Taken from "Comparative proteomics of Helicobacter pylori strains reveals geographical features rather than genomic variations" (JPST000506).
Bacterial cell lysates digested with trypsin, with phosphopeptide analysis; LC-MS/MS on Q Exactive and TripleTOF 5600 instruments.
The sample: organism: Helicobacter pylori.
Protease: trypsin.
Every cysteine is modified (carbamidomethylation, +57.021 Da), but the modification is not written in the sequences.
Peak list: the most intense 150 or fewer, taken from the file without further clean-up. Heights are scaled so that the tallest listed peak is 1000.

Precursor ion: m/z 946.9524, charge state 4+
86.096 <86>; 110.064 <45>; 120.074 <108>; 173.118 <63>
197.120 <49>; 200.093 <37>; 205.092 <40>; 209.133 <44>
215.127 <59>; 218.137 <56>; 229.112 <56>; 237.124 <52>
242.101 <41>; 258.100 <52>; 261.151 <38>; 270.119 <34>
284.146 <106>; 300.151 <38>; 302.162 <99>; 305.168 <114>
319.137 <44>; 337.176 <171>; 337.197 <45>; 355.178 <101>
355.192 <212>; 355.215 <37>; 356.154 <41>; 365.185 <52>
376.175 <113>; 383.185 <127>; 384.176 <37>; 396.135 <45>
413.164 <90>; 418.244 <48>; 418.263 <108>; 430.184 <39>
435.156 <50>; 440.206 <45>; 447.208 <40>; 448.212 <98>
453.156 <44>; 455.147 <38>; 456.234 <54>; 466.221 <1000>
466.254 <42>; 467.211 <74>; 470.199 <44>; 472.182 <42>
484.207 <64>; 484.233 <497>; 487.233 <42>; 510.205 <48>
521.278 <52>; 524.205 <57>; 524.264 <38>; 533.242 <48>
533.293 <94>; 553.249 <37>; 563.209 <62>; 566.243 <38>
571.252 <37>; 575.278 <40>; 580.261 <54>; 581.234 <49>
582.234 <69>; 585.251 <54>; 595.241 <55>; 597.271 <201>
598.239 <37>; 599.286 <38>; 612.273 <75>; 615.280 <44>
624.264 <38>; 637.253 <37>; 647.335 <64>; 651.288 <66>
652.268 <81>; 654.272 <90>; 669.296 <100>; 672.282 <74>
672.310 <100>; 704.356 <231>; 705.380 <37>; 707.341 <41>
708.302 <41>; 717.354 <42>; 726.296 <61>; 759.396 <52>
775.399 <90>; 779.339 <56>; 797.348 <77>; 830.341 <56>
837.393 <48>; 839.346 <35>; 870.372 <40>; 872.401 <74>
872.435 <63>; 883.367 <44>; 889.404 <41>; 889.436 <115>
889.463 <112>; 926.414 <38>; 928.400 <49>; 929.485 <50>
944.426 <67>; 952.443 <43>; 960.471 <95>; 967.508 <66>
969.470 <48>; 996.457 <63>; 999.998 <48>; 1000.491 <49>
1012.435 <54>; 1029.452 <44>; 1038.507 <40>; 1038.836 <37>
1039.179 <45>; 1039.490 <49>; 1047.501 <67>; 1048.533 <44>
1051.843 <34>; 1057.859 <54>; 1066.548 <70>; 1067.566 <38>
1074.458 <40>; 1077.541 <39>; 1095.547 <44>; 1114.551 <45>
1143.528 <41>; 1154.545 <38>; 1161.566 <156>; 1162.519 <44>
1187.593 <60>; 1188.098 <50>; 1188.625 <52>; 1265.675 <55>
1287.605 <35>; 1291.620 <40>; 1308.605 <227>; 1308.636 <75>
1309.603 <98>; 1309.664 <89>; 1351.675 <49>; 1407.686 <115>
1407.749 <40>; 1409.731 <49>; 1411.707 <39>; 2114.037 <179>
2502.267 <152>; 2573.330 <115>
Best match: (pyro)-QASITMGPSGNGGAAGAFLDAALAQHVFNSANAGNDLSAK
Match confidence: 99%
PTMs: cyclisation to pyroglutamate on the N-terminus
Monoisotopic mass: 3783.7911 Da
Error: -2.8 ppm
Share of listed intensity explained: 41%
Bond coverage: 20 of 39
Residues the ladder does not order: Q1-I4, P8-A15, G16-A17, F18-L19, A21-L23, A24-H26, L37-K40
Fragment matches:
86.10  imm L/I
356.15  internal PSGN
365.19  b4-H2O
383.19  b4
418.26  y4
466.22  b5-H2O
467.21  b5-NH3
470.20  internal PSGNGG
484.23  b5
524.26  y11²⁺
533.29  y5
597.27  b6-H2O
615.28  b6
647.34  y6
672.31  b7
704.36  y7
775.40  y8
839.35  b9-NH3
872.40  y9-NH3
872.44  y17²⁺
889.44  y9
960.47  y10
1000.00  y20²⁺
1038.51  y33³⁺
1038.84  y33³⁺ isotope
1039.18  y33³⁺ 2nd isotope
1047.50  y11
1143.53  y12-H2O
1161.57  y12
1187.59  y23²⁺
1188.10  y23²⁺ isotope
1308.61  y13
1309.60  y13 isotope
1407.69  y14
2114.04  y21
2502.27  y25